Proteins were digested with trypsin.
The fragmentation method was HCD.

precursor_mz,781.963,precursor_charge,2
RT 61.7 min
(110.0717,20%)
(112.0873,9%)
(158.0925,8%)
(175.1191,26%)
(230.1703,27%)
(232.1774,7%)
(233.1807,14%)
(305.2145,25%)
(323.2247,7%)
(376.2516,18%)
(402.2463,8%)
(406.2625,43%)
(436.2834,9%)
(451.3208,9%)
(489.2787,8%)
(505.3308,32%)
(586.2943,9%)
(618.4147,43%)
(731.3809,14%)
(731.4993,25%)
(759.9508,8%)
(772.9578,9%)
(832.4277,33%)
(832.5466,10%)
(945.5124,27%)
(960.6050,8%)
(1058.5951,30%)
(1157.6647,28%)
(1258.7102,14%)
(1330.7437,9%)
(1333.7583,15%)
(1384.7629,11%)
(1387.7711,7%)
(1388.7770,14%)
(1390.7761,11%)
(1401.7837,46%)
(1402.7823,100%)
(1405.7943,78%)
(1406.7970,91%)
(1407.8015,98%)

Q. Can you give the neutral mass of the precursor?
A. 1561.911 Da, found by subtracting 1.00728 from the m/z and multiplying the difference by 2.

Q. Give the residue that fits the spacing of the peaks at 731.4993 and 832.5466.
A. The step is 101.0473; threonine (T) has residue mass 101.0477 and matches it.

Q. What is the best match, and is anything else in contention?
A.
#1 [TMTpro]-TVLITGANSGLGR | near certain

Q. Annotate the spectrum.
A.
175.1191  y1
402.2463  y4
489.2787  y5
731.3809  y8
832.4277  y9
945.5124  y10
1058.5951  y11
1157.6647  y12
406.2625  b1
505.3308  b2
618.4147  b3
731.4993  b4
832.5466  b5
960.6050  b7
158.0925  y1-NH3
586.2943  y6-NH3
772.9578  prec-H2O^2
112.0873  Imm-R-NH3
305.2145  cleaved tag

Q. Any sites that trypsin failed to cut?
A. No.

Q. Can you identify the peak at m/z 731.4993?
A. At m/z 731.4993 the ion is b4, which denotes the first 4 residues (TVLI), charge 1+.

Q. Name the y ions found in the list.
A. y1, y4, y5, y8, y9, y10, y11 and y12.

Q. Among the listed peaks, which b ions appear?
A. b1, b2, b3, b4, b5 and b7.